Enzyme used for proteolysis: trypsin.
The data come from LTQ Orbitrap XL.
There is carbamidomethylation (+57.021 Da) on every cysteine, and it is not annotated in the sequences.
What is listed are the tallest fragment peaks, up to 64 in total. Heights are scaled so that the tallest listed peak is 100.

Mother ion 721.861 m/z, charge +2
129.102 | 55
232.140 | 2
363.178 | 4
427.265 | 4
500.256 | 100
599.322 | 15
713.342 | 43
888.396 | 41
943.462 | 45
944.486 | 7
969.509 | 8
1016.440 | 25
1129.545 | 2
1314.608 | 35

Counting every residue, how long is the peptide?
The peptide is 13 residues long.

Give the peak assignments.
232.140 y2 +GR; 500.256 y5 +PGN; 599.322 y6 +V; 888.396 y8 +CE; 1016.440 y9 +Q; 1129.545 y10 +L; 1314.608 y12 +GQ; 427.265 b4; 943.462 b8; 713.342 prec-NH3 2+

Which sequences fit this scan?
KGQLQCEVPGNGR
ID confidence: 99%

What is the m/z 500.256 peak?
m/z 500.256 is y5: the last 5 residues (PGNGR), charge 1+.

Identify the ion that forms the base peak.
The ion y5 accounts for m/z 500.256: the last 5 residues (PGNGR), charge 1+.